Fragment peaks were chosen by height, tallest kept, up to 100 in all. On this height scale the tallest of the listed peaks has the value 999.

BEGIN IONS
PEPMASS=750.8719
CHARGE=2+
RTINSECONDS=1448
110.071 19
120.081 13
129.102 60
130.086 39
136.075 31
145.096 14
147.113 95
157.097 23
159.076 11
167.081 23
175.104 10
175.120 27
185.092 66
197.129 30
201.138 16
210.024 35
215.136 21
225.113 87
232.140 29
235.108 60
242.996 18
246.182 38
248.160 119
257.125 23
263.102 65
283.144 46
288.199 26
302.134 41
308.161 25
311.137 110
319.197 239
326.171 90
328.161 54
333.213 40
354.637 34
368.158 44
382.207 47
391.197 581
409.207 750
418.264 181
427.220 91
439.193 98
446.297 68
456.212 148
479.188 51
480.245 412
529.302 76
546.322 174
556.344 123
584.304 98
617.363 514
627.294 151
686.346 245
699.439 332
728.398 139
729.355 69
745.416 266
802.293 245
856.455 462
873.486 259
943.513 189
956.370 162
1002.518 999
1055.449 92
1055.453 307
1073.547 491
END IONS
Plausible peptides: {"DFASHEDPGVLSVK": "99%"}
Chemical formula: C66H101N17O23
Precursor error: +2.4 ppm
Intensity explained: 17%
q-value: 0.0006
Source protein: Transaldolase (CHLRE_01g032650v5, A0A2K3E6V1)
Observed mass: 1499.729 Da
Order not shown by the fragments: D1-F2, S4-H5, E6-D7, P8-G9
Matched peaks: 110.07 immonium H, 120.08 immonium F, 129.10 y1-H2O, 130.09 y1-NH3, 147.11 y1, 235.11 a2, 246.18 y2, 263.10 b2, 333.21 y3, 446.30 y4, 584.30 y11(2+), 699.44 y7, 802.29 b7, 943.51 y9, 956.37 b9, 1055.45 b10

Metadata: Taxonomy: Chlamydomonas reinhardtii. Sample details: material: cells, membrane-enriched pellet; treatment: UV-B; time: 16 h; medium: High Salt Medium. Digestion: trypsin. The peptides were measured on Q Exactive HF.